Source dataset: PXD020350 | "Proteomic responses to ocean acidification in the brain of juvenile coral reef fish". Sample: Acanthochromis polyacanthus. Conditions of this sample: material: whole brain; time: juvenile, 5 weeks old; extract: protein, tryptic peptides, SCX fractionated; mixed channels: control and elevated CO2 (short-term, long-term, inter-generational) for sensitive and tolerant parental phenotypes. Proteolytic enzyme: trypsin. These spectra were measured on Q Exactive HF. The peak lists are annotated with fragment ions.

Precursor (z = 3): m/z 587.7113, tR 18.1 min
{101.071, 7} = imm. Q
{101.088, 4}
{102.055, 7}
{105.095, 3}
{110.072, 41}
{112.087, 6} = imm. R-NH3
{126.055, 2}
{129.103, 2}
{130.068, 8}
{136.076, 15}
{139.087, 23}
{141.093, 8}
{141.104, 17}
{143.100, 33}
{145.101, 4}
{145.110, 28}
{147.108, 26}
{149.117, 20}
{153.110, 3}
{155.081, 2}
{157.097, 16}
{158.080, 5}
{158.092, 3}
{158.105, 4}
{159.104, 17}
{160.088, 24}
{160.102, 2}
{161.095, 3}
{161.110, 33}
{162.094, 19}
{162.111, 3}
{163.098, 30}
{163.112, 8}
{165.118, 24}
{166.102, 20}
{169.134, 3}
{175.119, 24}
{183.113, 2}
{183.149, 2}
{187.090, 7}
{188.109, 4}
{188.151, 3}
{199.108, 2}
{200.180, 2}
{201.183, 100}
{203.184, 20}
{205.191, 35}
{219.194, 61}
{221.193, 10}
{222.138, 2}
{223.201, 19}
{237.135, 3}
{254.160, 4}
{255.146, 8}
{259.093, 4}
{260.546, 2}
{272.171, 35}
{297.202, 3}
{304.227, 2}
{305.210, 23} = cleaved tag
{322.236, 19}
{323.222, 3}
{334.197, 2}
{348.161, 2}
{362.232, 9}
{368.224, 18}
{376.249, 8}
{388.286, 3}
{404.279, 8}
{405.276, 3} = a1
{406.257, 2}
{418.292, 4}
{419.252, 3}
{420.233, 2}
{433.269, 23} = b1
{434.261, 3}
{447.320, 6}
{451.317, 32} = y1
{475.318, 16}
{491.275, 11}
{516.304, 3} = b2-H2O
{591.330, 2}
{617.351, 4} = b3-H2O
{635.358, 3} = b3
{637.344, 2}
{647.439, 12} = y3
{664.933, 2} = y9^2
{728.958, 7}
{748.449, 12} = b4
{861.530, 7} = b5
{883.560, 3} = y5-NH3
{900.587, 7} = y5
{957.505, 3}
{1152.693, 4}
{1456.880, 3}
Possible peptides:
1) [iTRAQ8plex]-QTTLIPRPVK[iTRAQ8plex] [0.90]
Modifications: an iTRAQ 8-plex tag on the N-terminus and an iTRAQ 8-plex tag on K10
Formula: C66[13C]14H141N21[15N]2O20
Calculated mass: 1760.1134 Da
Precursor error: -0.7 ppm
Bond coverage: 6 of 9
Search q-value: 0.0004
Observed mass: 1760.112 Da
Residues the ladder does not order: P6-R7, P8-V9